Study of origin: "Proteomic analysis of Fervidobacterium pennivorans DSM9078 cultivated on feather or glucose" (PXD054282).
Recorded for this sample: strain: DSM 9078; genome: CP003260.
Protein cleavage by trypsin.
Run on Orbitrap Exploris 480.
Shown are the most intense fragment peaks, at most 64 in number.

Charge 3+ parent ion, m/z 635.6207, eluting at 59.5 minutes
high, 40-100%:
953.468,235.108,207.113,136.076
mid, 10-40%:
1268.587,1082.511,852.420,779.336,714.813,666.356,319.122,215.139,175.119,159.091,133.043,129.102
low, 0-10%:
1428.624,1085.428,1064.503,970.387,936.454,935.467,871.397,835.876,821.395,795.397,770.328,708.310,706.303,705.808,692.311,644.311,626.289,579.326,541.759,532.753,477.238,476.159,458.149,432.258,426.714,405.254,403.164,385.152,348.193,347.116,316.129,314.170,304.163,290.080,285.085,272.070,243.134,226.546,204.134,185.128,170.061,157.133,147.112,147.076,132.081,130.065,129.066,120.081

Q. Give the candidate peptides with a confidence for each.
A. YALEC(cam)WETGESFKER (confident, 99%)

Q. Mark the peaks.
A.
- 120.08: immonium F
- 133.04: immonium C(cam)
- 136.08: immonium Y
- 157.13: int. AL-CO
- 159.09: immonium W
- 175.12: y1
- 185.13: int. AL
- 207.11: a2
- 215.14: int. LE-CO
- 235.11: b2
- 243.13: int. LE
- 272.07: int. EC(cam)-H2O
- 290.08: int. EC(cam)
- 304.16: y2
- 314.17: int. ALE
- 316.13: int. WE
- 319.12: int. C(cam)W-CO
- 347.12: int. C(cam)W
- 348.19: b3
- 385.15: int. LEC(cam)-H2O
- 403.16: int. LEC(cam)
- 426.71: y7++
- 432.26: y3
- 458.15: int. EC(cam)W-H2O
- 476.16: int. EC(cam)W
- 477.24: b4
- 532.75: y9-H2O++
- 541.76: y9++
- 579.33: y4
- 626.29: y10-NH3++
- 666.36: y5
- 705.81: y11-H2O++
- 706.30: y11-NH3++
- 714.81: y11++
- 770.33: y12-H2O++
- 779.34: y12++
- 795.40: y6
- 835.88: y13++
- 852.42: y7
- 871.40: y14++
- 935.47: y8-H2O
- 953.47: y8
- 1064.50: y9-H2O
- 1082.51: y9
- 1268.59: y10
- 1428.62: y11